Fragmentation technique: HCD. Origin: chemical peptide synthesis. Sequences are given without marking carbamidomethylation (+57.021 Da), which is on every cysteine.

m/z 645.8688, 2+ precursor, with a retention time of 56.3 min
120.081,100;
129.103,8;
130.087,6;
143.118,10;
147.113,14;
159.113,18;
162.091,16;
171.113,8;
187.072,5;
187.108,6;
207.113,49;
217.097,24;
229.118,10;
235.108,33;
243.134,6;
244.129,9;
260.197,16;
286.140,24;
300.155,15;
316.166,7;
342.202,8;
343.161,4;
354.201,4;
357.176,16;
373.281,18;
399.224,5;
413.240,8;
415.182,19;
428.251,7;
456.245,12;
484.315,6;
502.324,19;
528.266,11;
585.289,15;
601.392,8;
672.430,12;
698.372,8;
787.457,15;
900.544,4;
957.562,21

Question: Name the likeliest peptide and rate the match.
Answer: FSVGLDAVELLK, probability 99%

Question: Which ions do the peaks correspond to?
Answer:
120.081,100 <immonium F>;
129.103,8 <y1-H2O+>;
130.087,6 <y1-NH3+>;
143.118,10 <internal-GL-CO>;
147.113,14 <y1+>;
159.113,18 <internal-SV-CO>;
162.091,16 <unknown>;
171.113,8 <internal-GL>;
187.072,5 <internal-DA>;
187.108,6 <internal-SV>;
207.113,49 <a2+>;
217.097,24 <b2-H2O+>;
229.118,10 <internal-LD>;
235.108,33 <b2+>;
243.134,6 <internal-EL>;
244.129,9 <internal-SVG>;
260.197,16 <y2+>;
286.140,24 <internal-GLD>;
300.155,15 <internal-LDA>;
316.166,7 <b3-H2O+>;
342.202,8 <internal-VEL>;
343.161,4 <unknown>;
354.201,4 <unknown>;
357.176,16 <internal-GLDA>;
373.281,18 <y3+>;
399.224,5 <internal-LDAV>;
413.240,8 <internal-AVEL>;
415.182,19 <internal-DAVE>;
428.251,7 <unknown>;
456.245,12 <unknown>;
484.315,6 <y4-H2O+>;
502.324,19 <y4+>;
528.266,11 <unknown>;
585.289,15 <unknown>;
601.392,8 <y5+>;
672.430,12 <y6+>;
698.372,8 <unknown>;
787.457,15 <y7+>;
900.544,4 <y8+>;
957.562,21 <y9+>